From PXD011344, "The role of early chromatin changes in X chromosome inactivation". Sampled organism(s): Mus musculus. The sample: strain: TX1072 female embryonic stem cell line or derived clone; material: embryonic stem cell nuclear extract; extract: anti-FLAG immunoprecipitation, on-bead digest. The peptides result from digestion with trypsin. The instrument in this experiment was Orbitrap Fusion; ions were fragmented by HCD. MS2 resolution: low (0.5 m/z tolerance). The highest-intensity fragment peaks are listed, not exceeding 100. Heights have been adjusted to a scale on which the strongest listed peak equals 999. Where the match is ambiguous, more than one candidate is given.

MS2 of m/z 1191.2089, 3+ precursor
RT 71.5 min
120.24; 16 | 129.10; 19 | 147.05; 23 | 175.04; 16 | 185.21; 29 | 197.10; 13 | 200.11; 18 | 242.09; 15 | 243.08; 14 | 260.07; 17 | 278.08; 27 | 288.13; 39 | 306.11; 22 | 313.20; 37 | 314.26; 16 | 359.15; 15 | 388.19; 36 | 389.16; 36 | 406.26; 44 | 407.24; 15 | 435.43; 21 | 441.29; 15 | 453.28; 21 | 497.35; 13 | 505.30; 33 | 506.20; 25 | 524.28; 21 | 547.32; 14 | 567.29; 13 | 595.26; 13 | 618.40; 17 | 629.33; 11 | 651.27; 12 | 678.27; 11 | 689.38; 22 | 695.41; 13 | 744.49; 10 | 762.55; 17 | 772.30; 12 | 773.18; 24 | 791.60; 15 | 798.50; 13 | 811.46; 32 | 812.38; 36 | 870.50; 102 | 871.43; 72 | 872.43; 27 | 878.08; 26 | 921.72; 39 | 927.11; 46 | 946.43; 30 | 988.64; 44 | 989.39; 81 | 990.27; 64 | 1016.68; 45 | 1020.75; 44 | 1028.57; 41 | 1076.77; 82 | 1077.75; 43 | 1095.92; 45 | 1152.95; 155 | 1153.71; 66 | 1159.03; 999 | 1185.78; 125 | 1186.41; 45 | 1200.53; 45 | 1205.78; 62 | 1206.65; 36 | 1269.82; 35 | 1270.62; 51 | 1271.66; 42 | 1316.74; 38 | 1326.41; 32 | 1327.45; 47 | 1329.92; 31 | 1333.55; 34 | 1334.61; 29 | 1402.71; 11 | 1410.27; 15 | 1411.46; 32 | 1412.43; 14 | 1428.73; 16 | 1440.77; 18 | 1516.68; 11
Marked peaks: y1 +K = 147.05, y3 +QM = 406.26, y4 +V = 505.30, y6 +AL = 689.38, y8 +EQ = 946.43, y11 +QLE = 1316.74, b3 +ASF = 306.11, b4 +F = 453.28, b5 +A = 524.28, b12 = 1333.55, b17(2+) = 927.11, y3-18 = 388.19, b3-18 = 288.13, b17-98(2+) = 878.08, b18-98(2+) = 921.72, b23-98(2+) = 1200.53, b24-17(3+) or b24-18(3+) = 870.50, p-98(3+) = 1159.03, y3 isotope = 407.24, b12 isotope = 1334.61
First choice: ASFFAASDENHRPLS(ph)AASNSDQLEEQALVQMK 40%; alternatively ASFFAAS(ph)DENHRPLSAASNSDQLEEQALVQMK 30%; alternatively ASFFAASDENHRPLSAAS(ph)NSDQLEEQALVQMK 15%; alternatively ASFFAASDENHRPLSAASNS(ph)DQLEEQALVQMK 5%
Protein match: Signal-induced proliferation-associated 1-like protein 1 (Sipa1l1, Q8C0T5); Measured neutral mass: 3570.605 Da